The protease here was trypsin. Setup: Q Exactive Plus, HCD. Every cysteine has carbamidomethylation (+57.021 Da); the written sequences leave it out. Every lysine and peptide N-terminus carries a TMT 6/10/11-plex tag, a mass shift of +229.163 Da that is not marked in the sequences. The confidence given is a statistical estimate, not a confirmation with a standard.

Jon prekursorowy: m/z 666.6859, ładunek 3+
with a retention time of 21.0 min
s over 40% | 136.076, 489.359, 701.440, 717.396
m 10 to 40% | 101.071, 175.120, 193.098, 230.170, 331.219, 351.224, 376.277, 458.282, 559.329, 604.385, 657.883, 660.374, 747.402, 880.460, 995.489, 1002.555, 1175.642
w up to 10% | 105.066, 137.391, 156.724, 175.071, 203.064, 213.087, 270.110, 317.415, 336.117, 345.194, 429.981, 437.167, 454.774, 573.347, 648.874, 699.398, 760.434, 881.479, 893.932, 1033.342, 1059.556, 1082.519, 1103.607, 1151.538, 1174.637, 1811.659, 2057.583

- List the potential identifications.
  {"DLTTGYDSSQPDLK": "99%"}

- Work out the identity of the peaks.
  101.071: Imm-Q | 136.076: Imm-Y | 175.071: int. SS | 203.064: int. DS | 213.087: int. PD | 230.170: intact tag | 336.117: int. GYD | 345.194: b1 | 351.224: y4²⁺ | 376.277: y1 | 437.167: int. TGYD | 458.282: b2 | 489.359: y2 | 559.329: b3 | 604.385: y3 | 660.374: b4 | 701.440: y4 | 717.396: b5 | 880.460: b6 | 995.489: b7 | 1082.519: b8 | 1151.538: b9-H2O

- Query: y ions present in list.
  y1, y2, y3 and y4.

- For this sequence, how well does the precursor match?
  By calculation the m/z is 666.6859, which means an error of 0.0 ppm.

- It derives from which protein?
  Phosphoglucomutase-2 (RCJMB04_33e1, Q5ZHU2), residues 517 to 530; the same sequence is also encoded elsewhere (other genes: 1).

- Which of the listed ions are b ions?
  b1, b2, b3, b4, b5, b6, b7 and b8.